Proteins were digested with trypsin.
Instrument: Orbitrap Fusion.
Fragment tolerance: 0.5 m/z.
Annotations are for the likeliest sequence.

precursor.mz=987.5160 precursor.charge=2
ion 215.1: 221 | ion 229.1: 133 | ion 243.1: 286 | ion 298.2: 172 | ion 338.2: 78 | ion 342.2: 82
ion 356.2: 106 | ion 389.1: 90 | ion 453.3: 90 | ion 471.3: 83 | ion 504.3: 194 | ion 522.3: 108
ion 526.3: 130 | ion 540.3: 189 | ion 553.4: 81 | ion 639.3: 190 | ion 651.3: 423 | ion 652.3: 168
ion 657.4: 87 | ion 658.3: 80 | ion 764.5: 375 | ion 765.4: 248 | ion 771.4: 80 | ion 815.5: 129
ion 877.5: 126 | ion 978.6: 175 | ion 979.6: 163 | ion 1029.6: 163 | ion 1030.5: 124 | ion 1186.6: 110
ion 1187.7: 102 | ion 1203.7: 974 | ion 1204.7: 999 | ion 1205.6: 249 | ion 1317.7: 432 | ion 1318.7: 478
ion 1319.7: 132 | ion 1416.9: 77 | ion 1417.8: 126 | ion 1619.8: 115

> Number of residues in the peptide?
Number of residues: 17.

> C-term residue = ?
Lysine (K).

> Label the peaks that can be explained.
389.1,y3
504.3,y4
651.3,y5
764.5,y6
877.5,y7
1203.7,y10
1317.7,y11
1416.9,y12
243.1,b2
356.2,b3
471.3,b4
657.4,b6
771.4,b7
1186.6,y10-NH3
338.2,b3-H2O
453.3,b4-H2O
540.3,b5-H2O
639.3,b6-H2O
215.1,a2
652.3,y5 iso1
1187.7,y10-NH3 iso1

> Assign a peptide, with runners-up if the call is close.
{"EIIDSVNPQTIIFDNQK": "99%"}

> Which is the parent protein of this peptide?
AMP-dependent synthetase and ligase (Nmar_0141, A9A1S0), residues 104 to 120.

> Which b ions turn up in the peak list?
b2, b3, b4, b6 and b7.

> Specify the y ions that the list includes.
y3, y4, y5, y6, y7, y10, y11 and y12.

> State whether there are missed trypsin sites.
No missed cleavages.